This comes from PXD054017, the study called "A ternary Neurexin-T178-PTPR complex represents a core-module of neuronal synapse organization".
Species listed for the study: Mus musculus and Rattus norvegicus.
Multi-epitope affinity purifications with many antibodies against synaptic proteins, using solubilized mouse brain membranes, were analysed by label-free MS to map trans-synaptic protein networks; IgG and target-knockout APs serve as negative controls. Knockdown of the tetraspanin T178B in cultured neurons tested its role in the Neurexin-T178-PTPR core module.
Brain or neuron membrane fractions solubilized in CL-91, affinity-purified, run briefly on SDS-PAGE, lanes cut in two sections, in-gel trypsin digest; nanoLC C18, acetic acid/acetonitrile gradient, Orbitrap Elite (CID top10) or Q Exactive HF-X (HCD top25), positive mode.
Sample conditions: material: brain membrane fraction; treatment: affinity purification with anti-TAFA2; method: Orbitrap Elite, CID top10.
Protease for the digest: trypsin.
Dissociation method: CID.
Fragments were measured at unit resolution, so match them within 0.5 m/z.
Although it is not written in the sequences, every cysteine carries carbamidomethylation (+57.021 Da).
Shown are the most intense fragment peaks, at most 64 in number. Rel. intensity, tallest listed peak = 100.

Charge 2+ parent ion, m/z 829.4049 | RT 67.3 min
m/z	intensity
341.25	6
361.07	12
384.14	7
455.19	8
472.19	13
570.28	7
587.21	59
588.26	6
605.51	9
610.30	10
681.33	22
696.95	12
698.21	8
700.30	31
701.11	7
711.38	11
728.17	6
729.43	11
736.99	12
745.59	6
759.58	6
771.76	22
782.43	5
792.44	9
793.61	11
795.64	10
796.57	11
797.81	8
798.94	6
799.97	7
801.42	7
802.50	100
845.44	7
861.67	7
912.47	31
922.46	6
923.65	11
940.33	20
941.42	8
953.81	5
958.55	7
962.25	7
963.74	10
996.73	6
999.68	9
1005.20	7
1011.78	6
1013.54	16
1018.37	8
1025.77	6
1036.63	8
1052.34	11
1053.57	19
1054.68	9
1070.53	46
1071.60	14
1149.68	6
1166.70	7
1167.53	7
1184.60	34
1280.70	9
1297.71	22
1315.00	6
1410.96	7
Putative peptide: SCILNGTVLLDMHAN
Match probability: 0.99
Other candidates: nothing close
Chemical formula: C69H116N20O23S2; Monoisotopic mass: 1656.7964 Da; Precursor error: -0.7 ppm; Backbone bonds with an ion: 10 of 14; Measured neutral mass: 1656.795 Da; Termini: one end was not made by the enzyme
Annotation:
- 587.21: y5
- 1070.53: y10
- 1184.60: y11
- 700.30: y6
- 912.47: y8
- 1297.71: y12
- 1053.57: b10-H2O
- 1013.54: y9
- 1071.60: b10
- 472.19: y4
- 361.07: b3
- 696.95: y13-H2O²⁺
- 1054.68: b10-H2O M+1
- 1280.70: y12-NH3
- 455.19: y4-NH3
- 701.11: y6 M+1
- 1166.70: y11-H2O
- 958.55: b9
- 845.44: b8
- 588.26: b5
- 341.25: y3